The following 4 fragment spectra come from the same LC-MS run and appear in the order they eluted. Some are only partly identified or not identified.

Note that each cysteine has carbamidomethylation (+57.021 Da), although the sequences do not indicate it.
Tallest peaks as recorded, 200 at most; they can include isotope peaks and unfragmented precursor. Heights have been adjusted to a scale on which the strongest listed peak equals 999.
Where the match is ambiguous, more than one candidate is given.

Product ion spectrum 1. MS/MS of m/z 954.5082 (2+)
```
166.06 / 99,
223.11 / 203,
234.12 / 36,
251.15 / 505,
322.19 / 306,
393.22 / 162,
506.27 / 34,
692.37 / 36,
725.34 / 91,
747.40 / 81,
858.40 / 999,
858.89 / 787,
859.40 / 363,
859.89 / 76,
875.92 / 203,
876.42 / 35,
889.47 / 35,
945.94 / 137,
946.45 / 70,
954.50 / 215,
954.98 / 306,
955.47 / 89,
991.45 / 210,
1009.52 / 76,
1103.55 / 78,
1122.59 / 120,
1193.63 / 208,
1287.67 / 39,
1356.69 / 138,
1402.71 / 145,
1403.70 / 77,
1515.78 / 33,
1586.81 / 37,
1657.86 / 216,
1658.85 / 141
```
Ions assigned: 889.47: y8+; 1103.55: y10+; 1287.67: y12+; 1402.71: y13+; 1515.78: y14+; 1586.81: y15+; 1657.86: y16+; 251.15: b2+; 322.19: b3+; 393.22: b4+; 692.37: b7+; 954.50: precursor++; 1658.85: y16+ iso1
Matches:
1) IHAALDALDVDDINALTK, probability 90%
Modifications: none; Elemental formula: C83H138N22O29; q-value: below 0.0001; Protein: Phosphoenolpyruvate synthase (ppsA, Q88L53); Measured neutral mass: 1907.002 Da; Stretches of unproven order: I1-H2, D9-V10, D11-K18

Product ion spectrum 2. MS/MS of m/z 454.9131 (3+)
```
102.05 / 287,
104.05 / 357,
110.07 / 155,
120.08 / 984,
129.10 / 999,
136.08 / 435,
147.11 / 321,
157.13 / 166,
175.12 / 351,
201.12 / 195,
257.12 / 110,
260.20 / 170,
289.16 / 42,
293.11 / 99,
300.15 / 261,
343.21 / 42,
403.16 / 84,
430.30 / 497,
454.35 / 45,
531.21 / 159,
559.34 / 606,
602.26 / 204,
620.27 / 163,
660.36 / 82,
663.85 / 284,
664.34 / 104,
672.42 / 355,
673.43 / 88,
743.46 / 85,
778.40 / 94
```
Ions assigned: 147.11: y1+; 260.20: y2+; 430.30: y4+; 559.34: y5+; 672.42: y6+; 743.46: y7+; 257.12: b2+; 620.27: b5+; 129.10: y1-H2O+; 403.16: b3-NH3+; 531.21: b4-H2O+; 602.26: b5-H2O+; 293.11: int(YE); 300.15: int(LEG); 102.05: imm. E; 136.08: imm. Y; 673.43: y6+ iso1
Matches:
1) QQYEAALEGLLK, probability 99%
Modifications: none; Elemental formula: C61H99N15O20; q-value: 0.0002; Protein: Thioredoxin (trx, Q88QI2); Measured neutral mass: 1361.717 Da; Stretches of unproven order: Y3-A5, G9-L10

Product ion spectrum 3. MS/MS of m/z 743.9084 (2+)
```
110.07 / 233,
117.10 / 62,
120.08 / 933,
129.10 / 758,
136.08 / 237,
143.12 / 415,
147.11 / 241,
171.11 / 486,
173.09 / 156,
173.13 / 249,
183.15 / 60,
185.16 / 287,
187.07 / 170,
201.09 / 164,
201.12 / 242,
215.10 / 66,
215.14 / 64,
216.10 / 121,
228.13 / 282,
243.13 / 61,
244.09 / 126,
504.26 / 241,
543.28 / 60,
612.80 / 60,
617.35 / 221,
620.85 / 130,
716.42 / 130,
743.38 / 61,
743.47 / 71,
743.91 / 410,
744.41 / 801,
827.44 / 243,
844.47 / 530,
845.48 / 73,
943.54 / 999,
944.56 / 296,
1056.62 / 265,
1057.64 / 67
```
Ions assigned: 147.11: y1+; 504.26: y4+; 617.35: y5+; 716.42: y6+; 844.47: y7+; 943.54: y8+; 1056.62: y9+; 215.10: b2+; 129.10: y1-H2O+; 827.44: y7-NH3+; 845.48: y7+ iso1; 944.56: y8+ iso1
Matches:
1) VDDTLVQVLDIEK, probability 55%
2) VDNTLVQVLDIEK picked at isotope +1, probability 35%
Measured neutral mass: 1485.802 Da

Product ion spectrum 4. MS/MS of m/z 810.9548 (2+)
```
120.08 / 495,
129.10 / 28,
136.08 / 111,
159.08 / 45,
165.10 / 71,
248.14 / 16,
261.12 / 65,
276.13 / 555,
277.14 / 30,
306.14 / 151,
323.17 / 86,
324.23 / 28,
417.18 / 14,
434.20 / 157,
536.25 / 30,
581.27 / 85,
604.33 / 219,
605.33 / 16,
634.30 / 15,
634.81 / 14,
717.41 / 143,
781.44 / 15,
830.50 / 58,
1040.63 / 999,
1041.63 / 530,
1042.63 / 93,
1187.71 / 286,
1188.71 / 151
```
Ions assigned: 604.33: y6+; 717.41: y7+; 830.50: y8+; 1040.63: y10+; 1187.71: y11+; 159.08: b2+; 306.14: b3+; 434.20: b4+; 581.27: b5+; 129.10: y1-H2O+; 417.18: b4-NH3+; 248.14: int(FQ-CO); 276.13: int(FQ); 324.23: int(PLL); 120.08: imm. F; 277.14: int(FQ) iso1; 605.33: y6+ iso1; 1041.63: y10+ iso1; 1042.63: y10+ iso2; 1188.71: y11+ iso1
Matches:
1) SAFQFPLLIGSEALK, probability 99%
Modifications: none; Elemental formula: C77H121N17O21; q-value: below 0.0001; Protein: Retropepsin-like aspartic endopeptidase domain-containing protein (PP_2332, Q88KF8); Measured neutral mass: 1619.895 Da; Stretches of unproven order: S1-A2, P6-L7, G10-K15

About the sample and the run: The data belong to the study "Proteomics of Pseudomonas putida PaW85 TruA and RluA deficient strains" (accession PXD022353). The sample was taken from Pseudomonas putida KT2440. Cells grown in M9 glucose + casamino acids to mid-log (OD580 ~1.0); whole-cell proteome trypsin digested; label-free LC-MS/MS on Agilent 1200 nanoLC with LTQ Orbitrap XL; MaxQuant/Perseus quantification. The sample: strain: PaW85 (KT2440 isogenic); material: whole cells; genotype: wild type; medium: M9 glucose + casamino acids; time: mid-log phase. The protease here was trypsin. Instrument of acquisition: LTQ Orbitrap XL.